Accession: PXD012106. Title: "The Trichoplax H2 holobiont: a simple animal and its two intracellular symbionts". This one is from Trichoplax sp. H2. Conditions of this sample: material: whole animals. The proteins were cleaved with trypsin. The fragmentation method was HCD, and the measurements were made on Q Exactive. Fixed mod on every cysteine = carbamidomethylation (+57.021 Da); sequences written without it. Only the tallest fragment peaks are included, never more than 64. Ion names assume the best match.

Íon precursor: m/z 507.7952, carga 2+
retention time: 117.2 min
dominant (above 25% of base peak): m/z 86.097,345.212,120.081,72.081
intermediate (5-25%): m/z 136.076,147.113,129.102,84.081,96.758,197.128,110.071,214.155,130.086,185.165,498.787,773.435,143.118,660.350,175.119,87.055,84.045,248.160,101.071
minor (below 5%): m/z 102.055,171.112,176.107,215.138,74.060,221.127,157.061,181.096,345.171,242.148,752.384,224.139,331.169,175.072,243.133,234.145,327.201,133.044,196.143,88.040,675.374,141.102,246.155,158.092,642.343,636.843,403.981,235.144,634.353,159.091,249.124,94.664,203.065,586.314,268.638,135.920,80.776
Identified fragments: 147.113 -> y1+ +K, 248.160 -> y2+ +T, 345.212 -> y3+ +P, 660.350 -> y6+ +ESV, 773.435 -> y7+ +L, 242.148 -> b2+ +QL, 129.102 -> y1-H2O+, 130.086 -> y1-NH3+, 327.201 -> y3-H2O+, 642.343 -> y6-H2O+, 224.139 -> b2-H2O+, 101.071 -> a1+, 214.155 -> a2+, 498.787 -> p-H2O++, 197.128 -> int. VP, 215.138 -> int. LE-CO, 243.133 -> int. LE, 72.081 -> Imm-V, 74.060 -> Imm-T, 84.045 -> Imm-E-H2O, 84.081 -> Imm-K-NH3, 86.097 -> Imm-L/I, 102.055 -> Imm-E
First choice: QLLESVPTK [0.98]
Modified residues: none; Theoretical neutral mass: 1013.5757 Da; Precursor mass error: +0.1 ppm; Share of listed intensity explained: 64%; Cleavages seen: 5 of 8; Observed mass: 1013.576 Da